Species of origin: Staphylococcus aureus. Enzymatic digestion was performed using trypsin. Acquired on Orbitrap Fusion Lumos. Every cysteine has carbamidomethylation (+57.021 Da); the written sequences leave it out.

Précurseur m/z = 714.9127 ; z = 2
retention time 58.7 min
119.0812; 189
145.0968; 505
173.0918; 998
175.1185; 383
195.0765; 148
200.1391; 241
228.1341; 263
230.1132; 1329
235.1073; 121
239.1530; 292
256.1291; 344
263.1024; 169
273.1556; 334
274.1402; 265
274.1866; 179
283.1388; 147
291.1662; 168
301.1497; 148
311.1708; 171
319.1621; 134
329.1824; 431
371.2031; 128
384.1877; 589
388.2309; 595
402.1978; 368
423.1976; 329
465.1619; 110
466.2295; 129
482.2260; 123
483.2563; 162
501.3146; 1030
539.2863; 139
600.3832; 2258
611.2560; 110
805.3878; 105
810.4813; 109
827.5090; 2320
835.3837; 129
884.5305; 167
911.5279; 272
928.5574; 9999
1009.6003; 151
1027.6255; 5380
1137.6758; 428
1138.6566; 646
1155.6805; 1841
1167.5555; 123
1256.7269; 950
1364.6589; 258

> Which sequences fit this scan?
TATQVTNIVLNVR - 99%

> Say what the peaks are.
175.1185 y1 | 274.1866 y2 | 388.2309 y3 | 501.3146 y4 | 600.3832 y5 | 827.5090 y7 | 928.5574 y8 | 1027.6255 y9 | 1155.6805 y10 | 1256.7269 y11 | 173.0918 b2 | 274.1402 b3 | 402.1978 b4 | 371.2031 y3-NH3 | 810.4813 y7-NH3 | 911.5279 y8-NH3 | 1137.6758 y10-H2O | 1138.6566 y10-NH3 | 256.1291 b3-H2O | 384.1877 b4-H2O | 483.2563 b5-H2O | 145.0968 a2 | 200.1391 int QV-CO | 228.1341 int QV | 230.1132 int TQ | 283.1388 int ATQ-H2O | 301.1497 int ATQ | 311.1708 int TQV-H2O | 329.1824 int TQV